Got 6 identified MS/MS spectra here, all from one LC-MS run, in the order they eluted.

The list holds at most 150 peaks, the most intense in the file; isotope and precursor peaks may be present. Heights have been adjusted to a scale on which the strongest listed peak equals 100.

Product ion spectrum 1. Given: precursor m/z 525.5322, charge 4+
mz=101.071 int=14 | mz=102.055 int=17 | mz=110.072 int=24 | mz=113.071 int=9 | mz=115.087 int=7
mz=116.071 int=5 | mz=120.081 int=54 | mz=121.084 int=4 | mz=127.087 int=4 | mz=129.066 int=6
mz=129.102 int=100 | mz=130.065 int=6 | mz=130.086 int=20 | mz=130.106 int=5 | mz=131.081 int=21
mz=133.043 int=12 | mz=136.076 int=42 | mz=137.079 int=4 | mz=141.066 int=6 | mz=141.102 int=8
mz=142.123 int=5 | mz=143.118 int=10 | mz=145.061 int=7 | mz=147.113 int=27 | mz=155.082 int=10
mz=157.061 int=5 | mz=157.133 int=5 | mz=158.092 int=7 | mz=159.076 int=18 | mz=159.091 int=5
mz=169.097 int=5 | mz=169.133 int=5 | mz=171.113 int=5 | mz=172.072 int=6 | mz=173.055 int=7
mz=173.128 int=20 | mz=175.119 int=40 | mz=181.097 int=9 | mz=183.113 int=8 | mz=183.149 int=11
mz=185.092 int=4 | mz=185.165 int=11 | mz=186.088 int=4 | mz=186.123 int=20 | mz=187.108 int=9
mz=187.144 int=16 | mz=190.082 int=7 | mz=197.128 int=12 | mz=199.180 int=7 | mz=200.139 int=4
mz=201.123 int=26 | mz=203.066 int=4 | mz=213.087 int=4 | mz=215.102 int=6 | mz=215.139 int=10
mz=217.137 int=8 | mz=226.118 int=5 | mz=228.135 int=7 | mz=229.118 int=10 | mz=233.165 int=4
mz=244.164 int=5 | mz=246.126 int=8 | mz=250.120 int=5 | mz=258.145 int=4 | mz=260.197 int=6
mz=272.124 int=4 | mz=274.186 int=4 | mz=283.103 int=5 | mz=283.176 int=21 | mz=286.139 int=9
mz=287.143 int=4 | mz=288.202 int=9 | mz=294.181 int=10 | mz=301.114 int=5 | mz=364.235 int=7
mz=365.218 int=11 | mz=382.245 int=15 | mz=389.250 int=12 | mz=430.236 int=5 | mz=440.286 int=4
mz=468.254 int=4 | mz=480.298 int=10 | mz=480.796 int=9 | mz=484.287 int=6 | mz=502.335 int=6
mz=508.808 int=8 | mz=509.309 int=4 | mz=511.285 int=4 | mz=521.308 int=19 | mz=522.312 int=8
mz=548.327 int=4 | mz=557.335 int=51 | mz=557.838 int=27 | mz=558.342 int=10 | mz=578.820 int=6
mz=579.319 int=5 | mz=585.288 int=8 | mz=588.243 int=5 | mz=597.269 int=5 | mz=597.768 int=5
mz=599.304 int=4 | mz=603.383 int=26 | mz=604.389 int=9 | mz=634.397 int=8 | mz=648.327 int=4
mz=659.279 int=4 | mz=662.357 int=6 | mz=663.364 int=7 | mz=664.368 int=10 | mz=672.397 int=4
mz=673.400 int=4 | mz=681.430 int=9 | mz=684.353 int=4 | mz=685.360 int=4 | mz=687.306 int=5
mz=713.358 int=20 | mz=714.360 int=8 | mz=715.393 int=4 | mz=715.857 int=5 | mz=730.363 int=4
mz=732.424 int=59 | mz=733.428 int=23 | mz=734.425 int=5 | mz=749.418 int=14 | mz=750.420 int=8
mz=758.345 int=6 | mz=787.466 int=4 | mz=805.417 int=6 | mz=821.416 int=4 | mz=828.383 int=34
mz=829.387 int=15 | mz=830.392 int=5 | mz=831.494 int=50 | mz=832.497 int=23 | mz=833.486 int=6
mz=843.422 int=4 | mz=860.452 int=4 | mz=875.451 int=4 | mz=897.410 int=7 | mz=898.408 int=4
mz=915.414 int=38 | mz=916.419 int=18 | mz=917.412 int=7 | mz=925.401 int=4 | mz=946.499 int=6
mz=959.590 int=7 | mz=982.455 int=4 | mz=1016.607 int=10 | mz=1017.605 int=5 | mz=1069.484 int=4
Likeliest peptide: ASDNDRVIDPGKVETLTIR [99%]
From protein: Toll-like receptor 2 (TLR2, O60603); Residues: 297-315
Identified fragments:
175.119 → y1
288.202 → y2
389.250 → y3
502.335 → y4
603.383 → y5
732.424 → y6
831.494 → y7
959.590 → y8
480.298 → y8++
1016.607 → y9
508.808 → y9++
557.335 → y10++
159.076 → b2
659.279 → b6
758.345 → b7
684.353 → b13++
158.092 → y1-NH3
186.123 → y3-H2O++
715.393 → y6-NH3
548.327 → y10-H2O++
141.066 → b2-H2O
131.081 → a2
283.176 → internal PGK
382.245 → internal PGKV
484.287 → internal DRVI
511.285 → internal PGKVE
102.055 → imm(E)
480.796 → y8++ M+1
509.309 → y9++ M+1
557.838 → y10++ M+1
558.342 → y10++ M+2
604.389 → y5 M+1
733.428 → y6 M+1
734.425 → y6 M+2
832.497 → y7 M+1
1017.605 → y9 M+1

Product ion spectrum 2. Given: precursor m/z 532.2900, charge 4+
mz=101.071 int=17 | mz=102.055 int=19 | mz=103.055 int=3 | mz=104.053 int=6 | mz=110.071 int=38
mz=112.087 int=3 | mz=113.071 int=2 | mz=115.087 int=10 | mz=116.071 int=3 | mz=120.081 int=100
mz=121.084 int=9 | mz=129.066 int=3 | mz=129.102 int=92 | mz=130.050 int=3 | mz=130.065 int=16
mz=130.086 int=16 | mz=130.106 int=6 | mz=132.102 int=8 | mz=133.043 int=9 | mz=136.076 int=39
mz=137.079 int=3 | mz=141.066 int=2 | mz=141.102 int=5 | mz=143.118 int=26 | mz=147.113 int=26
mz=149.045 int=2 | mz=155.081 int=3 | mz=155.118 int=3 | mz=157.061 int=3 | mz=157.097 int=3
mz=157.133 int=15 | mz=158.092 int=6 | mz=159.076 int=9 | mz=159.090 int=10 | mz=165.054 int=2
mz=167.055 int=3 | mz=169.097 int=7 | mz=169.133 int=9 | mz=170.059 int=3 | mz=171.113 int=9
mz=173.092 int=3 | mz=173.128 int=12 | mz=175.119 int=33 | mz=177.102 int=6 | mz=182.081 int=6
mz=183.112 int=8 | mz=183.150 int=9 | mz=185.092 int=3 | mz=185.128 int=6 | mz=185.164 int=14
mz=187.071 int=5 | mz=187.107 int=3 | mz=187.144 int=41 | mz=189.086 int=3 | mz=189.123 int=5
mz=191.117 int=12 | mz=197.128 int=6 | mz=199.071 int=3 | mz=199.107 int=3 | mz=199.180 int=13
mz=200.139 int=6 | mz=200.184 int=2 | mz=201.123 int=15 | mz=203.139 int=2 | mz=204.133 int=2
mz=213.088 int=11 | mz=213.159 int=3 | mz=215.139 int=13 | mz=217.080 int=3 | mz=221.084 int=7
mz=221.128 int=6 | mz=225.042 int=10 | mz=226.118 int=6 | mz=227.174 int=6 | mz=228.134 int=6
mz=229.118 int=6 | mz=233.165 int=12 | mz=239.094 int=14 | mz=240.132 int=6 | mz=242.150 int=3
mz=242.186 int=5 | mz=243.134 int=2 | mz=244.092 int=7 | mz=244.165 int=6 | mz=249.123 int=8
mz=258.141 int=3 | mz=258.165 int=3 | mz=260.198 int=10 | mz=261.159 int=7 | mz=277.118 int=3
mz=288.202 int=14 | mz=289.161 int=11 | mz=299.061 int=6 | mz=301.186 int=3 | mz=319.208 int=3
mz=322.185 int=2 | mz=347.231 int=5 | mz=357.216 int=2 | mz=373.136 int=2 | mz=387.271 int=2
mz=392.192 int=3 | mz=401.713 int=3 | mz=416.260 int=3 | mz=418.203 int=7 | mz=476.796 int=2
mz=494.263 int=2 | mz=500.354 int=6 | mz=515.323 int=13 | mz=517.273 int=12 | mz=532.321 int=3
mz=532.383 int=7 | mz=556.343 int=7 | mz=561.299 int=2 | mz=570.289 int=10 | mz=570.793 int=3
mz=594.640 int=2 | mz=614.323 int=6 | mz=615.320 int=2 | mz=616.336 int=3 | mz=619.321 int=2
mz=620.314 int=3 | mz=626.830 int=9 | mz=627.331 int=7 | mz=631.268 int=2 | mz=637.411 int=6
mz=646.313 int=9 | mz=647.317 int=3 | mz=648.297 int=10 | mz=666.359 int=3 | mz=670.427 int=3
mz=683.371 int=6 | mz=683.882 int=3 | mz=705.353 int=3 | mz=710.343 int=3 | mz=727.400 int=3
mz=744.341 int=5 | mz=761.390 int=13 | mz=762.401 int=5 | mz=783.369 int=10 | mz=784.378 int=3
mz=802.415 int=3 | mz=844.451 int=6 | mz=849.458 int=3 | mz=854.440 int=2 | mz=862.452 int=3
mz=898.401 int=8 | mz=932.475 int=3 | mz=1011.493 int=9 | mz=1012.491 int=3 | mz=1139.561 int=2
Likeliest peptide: KFENEIILKLDHEVEGGR [90%]
From protein: Dedicator of cytokinesis protein 2 (DOCK2, Q92608); Residues: 1127-1144
Identified fragments:
175.119 → y1
289.161 → y3
418.203 → y4
517.273 → y5
646.313 → y6
783.369 → y7
392.192 → y7++
898.401 → y8
1011.493 → y9
1139.561 → y10
570.289 → y10++
626.830 → y11++
683.371 → y12++
648.297 → b5
761.390 → b6
158.092 → y1-NH3
631.268 → b5-NH3
744.341 → b6-NH3
244.092 → internal EGG
373.136 → internal ENE
102.055 → imm(E)
110.071 → imm(H)
112.087 → imm(R-NH3)
120.081 → imm(F)
121.084 → imm(F) M+1
570.793 → y10++ M+1
627.331 → y11++ M+1
647.317 → y6 M+1
784.378 → y7 M+1
1012.491 → y9 M+1

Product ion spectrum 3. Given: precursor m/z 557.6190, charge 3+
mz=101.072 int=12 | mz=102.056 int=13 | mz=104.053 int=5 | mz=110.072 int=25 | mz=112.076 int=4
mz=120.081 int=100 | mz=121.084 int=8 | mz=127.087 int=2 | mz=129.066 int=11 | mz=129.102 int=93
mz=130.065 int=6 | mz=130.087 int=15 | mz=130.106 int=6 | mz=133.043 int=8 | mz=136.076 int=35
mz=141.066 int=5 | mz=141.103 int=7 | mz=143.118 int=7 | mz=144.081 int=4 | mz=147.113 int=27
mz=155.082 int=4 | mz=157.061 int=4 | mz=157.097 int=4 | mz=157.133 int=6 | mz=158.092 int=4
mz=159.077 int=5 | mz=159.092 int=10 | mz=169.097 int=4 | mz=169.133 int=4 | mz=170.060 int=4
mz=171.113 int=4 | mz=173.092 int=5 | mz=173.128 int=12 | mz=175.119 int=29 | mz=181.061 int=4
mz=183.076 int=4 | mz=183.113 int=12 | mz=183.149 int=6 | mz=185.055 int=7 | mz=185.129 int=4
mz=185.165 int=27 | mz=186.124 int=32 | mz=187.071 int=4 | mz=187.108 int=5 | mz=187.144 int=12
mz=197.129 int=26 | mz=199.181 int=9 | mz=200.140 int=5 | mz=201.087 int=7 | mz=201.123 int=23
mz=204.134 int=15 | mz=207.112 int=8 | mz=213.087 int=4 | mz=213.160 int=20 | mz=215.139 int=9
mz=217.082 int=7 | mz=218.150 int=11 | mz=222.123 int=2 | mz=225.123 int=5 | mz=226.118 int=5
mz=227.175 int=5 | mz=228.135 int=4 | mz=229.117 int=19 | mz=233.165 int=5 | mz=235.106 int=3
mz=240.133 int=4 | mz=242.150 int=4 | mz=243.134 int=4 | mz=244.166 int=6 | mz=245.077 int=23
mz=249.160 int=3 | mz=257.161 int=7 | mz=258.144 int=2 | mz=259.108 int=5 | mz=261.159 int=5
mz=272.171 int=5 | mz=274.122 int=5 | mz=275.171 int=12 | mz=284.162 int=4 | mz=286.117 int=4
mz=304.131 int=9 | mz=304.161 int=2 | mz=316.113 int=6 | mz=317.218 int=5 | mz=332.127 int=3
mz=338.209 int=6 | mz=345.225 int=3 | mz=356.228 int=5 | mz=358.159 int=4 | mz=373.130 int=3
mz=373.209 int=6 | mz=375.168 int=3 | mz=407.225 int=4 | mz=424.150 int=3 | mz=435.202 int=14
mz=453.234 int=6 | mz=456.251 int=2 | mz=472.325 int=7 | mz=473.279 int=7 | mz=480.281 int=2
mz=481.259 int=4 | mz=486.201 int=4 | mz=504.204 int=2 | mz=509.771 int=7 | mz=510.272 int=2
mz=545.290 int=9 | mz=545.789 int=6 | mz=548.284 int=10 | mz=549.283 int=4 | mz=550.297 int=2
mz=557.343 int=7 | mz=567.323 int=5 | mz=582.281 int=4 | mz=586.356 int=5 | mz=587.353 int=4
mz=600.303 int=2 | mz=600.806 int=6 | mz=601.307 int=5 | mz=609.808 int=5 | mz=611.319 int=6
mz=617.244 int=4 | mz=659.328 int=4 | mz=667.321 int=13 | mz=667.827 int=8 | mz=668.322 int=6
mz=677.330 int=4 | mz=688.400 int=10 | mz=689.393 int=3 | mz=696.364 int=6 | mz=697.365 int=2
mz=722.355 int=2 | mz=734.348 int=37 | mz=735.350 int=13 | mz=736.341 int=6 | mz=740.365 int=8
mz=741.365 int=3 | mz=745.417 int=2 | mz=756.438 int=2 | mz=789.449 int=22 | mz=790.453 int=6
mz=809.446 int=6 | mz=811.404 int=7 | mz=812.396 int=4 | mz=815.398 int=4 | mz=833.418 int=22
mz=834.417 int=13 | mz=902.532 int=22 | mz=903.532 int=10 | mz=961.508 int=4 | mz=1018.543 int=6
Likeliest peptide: [Gln->pyro-Glu]-QILDEAGKVGELC[Carbamidomethyl]AGK [99%]
From protein: Vinculin (VCL, P18206); Residues: 301-316
Identified fragments:
147.113 → y1
204.134 → y2
275.171 → y3
435.202 → y4
548.284 → y5
677.330 → y6
734.348 → y7
833.418 → y8
961.508 → y9
481.259 → y9++
1018.543 → y10
509.771 → y10++
545.290 → y11++
609.808 → y12++
667.321 → y13++
225.123 → b2
338.209 → b3
453.234 → b4
582.281 → b5
129.102 → y1-H2O
130.087 → y1-NH3
186.124 → y2-H2O
187.108 → y2-NH3
257.161 → y3-H2O
258.144 → y3-NH3
600.806 → y12-H2O++
207.112 → b2-H2O
197.129 → a2
316.113 → internal DEA
356.228 → internal AGKV
358.159 → internal LDE
101.072 → imm(Q)
102.056 → imm(E)
133.043 → imm(C(cam))
130.106 → y1-H2O M+1
510.272 → y10++ M+1
545.789 → y11++ M+1
549.283 → y5 M+1
601.307 → y12-H2O++ M+1
667.827 → y13++ M+1
735.350 → y7 M+1
834.417 → y8 M+1

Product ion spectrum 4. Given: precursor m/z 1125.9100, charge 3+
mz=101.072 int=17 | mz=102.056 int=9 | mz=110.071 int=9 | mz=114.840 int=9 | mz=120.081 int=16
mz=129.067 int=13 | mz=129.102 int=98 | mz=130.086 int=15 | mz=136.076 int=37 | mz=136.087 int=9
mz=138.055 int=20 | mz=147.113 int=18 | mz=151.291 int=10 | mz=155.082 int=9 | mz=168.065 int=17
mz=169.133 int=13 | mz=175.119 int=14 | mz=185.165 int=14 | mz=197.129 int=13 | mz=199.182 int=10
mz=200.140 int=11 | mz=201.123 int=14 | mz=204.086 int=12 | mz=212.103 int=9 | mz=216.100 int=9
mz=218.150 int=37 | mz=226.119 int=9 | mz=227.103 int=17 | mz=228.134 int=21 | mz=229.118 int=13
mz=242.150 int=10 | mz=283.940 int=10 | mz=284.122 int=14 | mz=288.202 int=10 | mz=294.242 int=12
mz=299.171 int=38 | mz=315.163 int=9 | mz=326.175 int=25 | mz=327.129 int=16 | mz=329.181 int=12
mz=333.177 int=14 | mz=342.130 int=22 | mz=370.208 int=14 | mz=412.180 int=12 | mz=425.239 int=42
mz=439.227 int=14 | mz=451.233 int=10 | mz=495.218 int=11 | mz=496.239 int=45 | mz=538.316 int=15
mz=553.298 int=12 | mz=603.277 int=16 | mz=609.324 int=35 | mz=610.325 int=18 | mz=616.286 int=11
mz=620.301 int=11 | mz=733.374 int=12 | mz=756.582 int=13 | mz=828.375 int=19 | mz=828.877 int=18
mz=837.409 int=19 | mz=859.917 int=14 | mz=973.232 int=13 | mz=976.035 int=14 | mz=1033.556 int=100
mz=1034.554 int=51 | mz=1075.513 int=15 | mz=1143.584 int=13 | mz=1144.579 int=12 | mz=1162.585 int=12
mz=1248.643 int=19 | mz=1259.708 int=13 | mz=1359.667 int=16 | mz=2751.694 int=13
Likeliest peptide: IKFETNPEDSPADQTLIVQSQPVEVIYDAK isolated at M+1 [85%]
From protein: Intermembrane lipid transfer protein VPS13C (VPS13C, Q709C8); Residues: 610-639
Identified fragments:
147.113 → y1
218.150 → y2
333.177 → y3
496.239 → y4
609.324 → y5
1033.556 → y9
1248.643 → y11
129.102 → y1-H2O
130.086 → y1-NH3
200.140 → y2-H2O
201.123 → y2-NH3
315.163 → y3-H2O
1359.667 → y12-NH3
828.375 → b15-H2O++
284.122 → internal PAD
342.130 → internal PED
412.180 → internal PADQ
425.239 → internal PVEV
101.072 → imm(Q)
102.056 → imm(E)
120.081 → imm(F)
136.076 → imm(Y)
610.325 → y5 M+1
828.877 → b15-H2O++ M+1
1034.554 → y9 M+1

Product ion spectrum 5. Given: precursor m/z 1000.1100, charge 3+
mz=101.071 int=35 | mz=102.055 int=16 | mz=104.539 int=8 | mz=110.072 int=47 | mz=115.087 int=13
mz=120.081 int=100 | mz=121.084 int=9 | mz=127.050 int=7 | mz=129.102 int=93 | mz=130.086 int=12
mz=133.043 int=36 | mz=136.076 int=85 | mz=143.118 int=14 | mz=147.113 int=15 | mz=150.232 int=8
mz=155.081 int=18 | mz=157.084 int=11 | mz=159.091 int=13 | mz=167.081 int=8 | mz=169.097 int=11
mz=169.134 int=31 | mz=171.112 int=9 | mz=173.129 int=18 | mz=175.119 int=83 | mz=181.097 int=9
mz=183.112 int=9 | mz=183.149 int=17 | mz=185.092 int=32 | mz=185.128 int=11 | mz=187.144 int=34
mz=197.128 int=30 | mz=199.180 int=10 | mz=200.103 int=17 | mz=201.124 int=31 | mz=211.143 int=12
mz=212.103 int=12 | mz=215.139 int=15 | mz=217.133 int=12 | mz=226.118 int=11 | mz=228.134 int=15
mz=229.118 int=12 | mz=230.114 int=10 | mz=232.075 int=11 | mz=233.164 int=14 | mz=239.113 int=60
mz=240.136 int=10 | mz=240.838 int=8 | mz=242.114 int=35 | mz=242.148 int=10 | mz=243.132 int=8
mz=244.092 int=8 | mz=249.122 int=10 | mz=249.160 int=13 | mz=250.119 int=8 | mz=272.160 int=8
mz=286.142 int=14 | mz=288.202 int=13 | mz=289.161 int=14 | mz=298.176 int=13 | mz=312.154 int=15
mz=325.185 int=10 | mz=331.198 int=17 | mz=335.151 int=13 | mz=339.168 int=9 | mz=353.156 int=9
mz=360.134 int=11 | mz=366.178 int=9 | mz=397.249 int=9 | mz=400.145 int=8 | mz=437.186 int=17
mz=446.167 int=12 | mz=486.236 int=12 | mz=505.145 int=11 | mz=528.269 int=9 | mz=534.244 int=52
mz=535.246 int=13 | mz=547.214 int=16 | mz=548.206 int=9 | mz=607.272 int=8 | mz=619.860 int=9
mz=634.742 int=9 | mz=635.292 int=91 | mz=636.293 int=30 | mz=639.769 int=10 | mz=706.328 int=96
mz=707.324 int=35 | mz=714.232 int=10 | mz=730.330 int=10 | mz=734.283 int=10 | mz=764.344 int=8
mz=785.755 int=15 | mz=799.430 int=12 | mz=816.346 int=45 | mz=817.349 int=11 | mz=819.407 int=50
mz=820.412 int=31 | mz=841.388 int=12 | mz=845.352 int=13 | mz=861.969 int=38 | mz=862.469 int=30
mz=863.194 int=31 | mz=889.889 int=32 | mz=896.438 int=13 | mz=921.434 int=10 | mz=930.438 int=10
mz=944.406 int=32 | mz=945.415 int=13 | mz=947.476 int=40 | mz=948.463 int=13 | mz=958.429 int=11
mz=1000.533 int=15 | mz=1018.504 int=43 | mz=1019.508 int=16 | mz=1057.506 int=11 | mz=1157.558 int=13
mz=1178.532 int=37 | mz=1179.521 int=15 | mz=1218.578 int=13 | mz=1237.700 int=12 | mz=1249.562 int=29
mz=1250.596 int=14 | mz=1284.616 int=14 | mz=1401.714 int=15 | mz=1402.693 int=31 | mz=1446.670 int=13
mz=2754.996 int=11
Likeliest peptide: ESSNFDSIYIC[Carbamidomethyl]PSTFAC[Carbamidomethyl]AQLATGAAC[Carbamidomethyl]R isolated at M+1 [90%]
From protein: Protein deacetylase HDAC6 (HDAC6, Q9UBN7); Residues: 562-588
Identified fragments:
175.119 → y1
335.151 → y2
239.113 → y4++
534.244 → y5
635.292 → y6
706.328 → y7
819.407 → y8
947.476 → y9
1018.504 → y10
1178.532 → y11
1249.562 → y12
841.388 → y16++
930.438 → y9-NH3
400.145 → b4-H2O
547.214 → b5-H2O
548.206 → b5-NH3
102.055 → a1
200.103 → internal GAA
212.103 → internal ATG-H2O
230.114 → internal ATG
360.134 → internal C[Carbamidomethyl]AQ
437.186 → internal YIC[Carbamidomethyl]
446.167 → internal C[Carbamidomethyl]PST
101.071 → imm(Q)
120.081 → imm(F)
133.043 → imm(C(cam))
136.076 → imm(Y)
121.084 → imm(F) M+1
535.246 → y5 M+1
636.293 → y6 M+1
820.412 → y8 M+1
1019.508 → y10 M+1

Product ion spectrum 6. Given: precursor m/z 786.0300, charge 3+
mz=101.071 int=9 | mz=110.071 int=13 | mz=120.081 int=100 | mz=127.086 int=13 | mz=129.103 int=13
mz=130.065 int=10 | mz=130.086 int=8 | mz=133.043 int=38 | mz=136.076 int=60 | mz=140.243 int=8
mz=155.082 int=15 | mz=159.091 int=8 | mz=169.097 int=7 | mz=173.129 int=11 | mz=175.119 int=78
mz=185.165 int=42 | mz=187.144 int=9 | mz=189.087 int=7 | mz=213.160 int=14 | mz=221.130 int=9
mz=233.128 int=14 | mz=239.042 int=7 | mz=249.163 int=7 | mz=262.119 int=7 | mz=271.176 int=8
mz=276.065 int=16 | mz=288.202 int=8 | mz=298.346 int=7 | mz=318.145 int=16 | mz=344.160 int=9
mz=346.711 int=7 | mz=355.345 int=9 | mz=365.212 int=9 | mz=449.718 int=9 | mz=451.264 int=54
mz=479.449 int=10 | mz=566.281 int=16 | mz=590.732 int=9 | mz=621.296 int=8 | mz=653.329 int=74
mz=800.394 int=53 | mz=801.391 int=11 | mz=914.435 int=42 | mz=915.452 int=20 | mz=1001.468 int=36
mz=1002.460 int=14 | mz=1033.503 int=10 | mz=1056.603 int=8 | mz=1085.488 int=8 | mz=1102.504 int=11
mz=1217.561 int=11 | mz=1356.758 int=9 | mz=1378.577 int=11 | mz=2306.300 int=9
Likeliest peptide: VLGPYTFSIC[Carbamidomethyl]DTSNFSDYIR isolated at M+1 [90%]
From protein: Ubiquitin-like modifier-activating enzyme 1 (UBA1, P22314); Residues: 269-288
Identified fragments:
175.119 → y1
288.202 → y2
451.264 → y3
653.329 → y5
800.394 → y6
914.435 → y7
1001.468 → y8
1102.504 → y9
213.160 → b2
271.176 → y2-NH3
1085.488 → y9-NH3
185.165 → a2
127.086 → internal GP-CO
155.082 → internal GP
189.087 → internal TS
262.119 → internal NF
276.065 → internal C[Carbamidomethyl]D
318.145 → internal GPY
120.081 → imm(F)
133.043 → imm(C(cam))
136.076 → imm(Y)
801.391 → y6 M+1

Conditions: This one is from Homo sapiens. The sample: material: peripheral blood mononuclear cells; treatment: inflammatory stimulation; extract: cytoplasmic protein fraction; method: Q Exactive, shotgun LC-MS/MS. Proteolytic enzyme: trypsin. Fragmentation mode: HCD.